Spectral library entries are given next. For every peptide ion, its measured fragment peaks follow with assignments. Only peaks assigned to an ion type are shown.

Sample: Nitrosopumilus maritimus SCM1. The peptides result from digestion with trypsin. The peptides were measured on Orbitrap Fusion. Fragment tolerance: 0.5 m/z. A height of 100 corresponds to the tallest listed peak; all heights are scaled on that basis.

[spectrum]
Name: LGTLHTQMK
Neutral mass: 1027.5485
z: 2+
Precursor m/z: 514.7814
1) 110.1, 34% imm H
2) 129.2, 39% y1-H2O
3) 143.2, 15% a2
4) 147.2, 44% y1
5) 171.2, 24% b2
6) 254.2, 29% b3-H2O or y4^2
7) 272.2, 37% b3
8) 278.2, 26% y2
9) 322.8, 29% y5^2
10) 367.3, 13% b4-H2O
11) 379.3, 24% y6^2
12) 389.3, 10% y3-NH3
13) 406.3, 17% y3
14) 429.8, 28% y7^2
15) 458.3, 67% y8^2
16) 505.9, 36% parent-H2O^2
17) 507.4, 58% y4
18) 508.3, 17% y4 iso1
19) 522.4, 11% b5
20) 626.4, 27% y5-H2O
21) 644.4, 100% y5
22) 645.4, 28% y5 iso1
23) 751.4, 18% b7
24) 757.5, 28% y6
25) 758.5, 15% y6 iso1
26) 858.5, 24% y7
27) 882.5, 11% b8
28) 915.5, 51% y8
29) 916.5, 32% y8 iso1
Est. probability: 99%